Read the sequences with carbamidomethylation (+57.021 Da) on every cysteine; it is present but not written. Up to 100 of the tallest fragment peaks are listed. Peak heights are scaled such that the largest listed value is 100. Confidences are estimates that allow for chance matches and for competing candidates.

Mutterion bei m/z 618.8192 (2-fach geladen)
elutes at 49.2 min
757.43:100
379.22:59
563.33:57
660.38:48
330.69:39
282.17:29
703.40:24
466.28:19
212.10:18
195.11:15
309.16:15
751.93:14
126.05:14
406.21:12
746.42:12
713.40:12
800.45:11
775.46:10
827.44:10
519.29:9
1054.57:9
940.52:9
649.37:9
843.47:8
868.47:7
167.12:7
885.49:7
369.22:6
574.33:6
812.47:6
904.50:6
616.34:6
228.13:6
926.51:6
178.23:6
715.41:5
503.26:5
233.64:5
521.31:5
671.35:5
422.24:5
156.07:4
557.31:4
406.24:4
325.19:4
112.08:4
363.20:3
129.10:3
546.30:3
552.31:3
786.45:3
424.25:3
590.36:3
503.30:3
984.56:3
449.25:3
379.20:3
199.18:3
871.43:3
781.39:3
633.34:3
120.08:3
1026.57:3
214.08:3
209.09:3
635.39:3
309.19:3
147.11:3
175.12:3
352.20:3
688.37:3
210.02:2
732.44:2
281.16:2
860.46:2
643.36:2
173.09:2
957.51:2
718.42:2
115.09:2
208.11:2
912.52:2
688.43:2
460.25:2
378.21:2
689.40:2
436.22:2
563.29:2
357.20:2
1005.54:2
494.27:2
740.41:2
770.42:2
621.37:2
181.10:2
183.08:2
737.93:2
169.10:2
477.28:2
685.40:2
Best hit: GSSTESLDSILK (confidence 0.45)
Observed mass: 1235.624 Da
Identified fragments: 129.10 (y1-18), 147.11 (y1), 214.08 (b3-18), 494.27 (y9-18^2), 688.43 (y6), 775.46 (y7), 904.50 (y8), 1005.54 (y9)

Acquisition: The sample was sourced from Magallana hongkongensis. Sample conditions: material: larval shell; time: larva. The proteins had been digested by trypsin. MS instrument: Orbitrap Fusion Lumos | fragmentation: HCD.